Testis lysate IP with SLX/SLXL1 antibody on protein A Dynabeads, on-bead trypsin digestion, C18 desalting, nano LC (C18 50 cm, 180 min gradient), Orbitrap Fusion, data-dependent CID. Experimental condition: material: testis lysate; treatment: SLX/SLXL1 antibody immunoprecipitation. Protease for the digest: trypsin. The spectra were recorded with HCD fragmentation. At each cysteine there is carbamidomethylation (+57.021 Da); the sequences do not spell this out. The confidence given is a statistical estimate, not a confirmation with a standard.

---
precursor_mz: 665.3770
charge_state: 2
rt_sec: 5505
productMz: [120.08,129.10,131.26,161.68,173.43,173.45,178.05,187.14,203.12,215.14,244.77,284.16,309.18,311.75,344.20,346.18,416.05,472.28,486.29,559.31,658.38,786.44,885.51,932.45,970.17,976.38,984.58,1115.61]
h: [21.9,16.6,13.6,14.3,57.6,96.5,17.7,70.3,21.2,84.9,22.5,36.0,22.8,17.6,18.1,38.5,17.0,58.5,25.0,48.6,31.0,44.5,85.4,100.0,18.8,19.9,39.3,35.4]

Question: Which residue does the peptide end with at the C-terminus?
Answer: Lysine [K].

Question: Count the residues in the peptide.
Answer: The peptide has 12 residues.

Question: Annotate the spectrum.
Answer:
472.28,y4+
559.31,y5+ +S
658.38,y6+ +V
786.44,y7+ +Q
885.51,y8+ +V
984.58,y9+ +V
1115.61,y10+ +M
215.14,b2+ +TL
346.18,b3+ +M
129.10,y1-H2O+
187.14,a2+
284.16,internal-VSP

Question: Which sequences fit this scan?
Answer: TLMVVQVSPVEK (near certain)

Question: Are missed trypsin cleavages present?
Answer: None were missed.

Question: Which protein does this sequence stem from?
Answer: Kinesin-like protein KIFC3 (Kifc3, O35231), residues 737 to 748.

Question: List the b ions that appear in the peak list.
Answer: b2 and b3.

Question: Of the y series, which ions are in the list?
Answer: y4, y5, y6, y7, y8, y9 and y10.